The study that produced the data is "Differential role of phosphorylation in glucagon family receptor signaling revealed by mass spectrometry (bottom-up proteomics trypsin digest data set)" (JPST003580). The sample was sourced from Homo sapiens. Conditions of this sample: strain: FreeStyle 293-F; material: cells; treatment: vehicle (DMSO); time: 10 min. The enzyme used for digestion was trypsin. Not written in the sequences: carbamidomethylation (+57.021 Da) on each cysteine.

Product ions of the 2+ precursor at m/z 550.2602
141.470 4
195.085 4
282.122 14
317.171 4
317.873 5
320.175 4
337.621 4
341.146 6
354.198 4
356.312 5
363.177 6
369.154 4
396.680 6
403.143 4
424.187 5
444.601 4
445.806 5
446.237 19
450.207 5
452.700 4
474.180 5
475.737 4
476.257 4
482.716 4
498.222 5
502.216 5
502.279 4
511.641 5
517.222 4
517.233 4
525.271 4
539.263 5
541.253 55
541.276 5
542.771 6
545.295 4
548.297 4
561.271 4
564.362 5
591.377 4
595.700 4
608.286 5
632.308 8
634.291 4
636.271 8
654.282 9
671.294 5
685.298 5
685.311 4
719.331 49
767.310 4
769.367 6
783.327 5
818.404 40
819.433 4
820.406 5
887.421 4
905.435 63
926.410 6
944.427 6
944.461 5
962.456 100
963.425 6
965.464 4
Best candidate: HGSVSADEAAR
Certainty: 0.99
Modifications: none
Theoretical neutral mass: 1098.5054 Da
Explained intensity: 66%
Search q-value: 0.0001
Source protein: Ceroid-lipofuscinosis neuronal protein 6 (CLN6, Q9NWW5)
Protein positions: 29-39
Precursor neutral mass: 1098.506 Da
Order not fixed by the main ion series: A9-R11
Marked peaks: 195.085 = b2 | 282.122 = b3 | 363.177 = b4-H2O | 446.237 = y4 | 450.207 = b5-H2O | 539.263 = b6 | 541.253 = parent-H2O^2 | 561.271 = y5 | 632.308 = y6 | 636.271 = b7-H2O | 654.282 = b7 | 719.331 = y7 | 783.327 = b8 | 818.404 = y8 | 887.421 = y9-H2O | 905.435 = y9 | 944.427 = y10-H2O | 962.456 = y10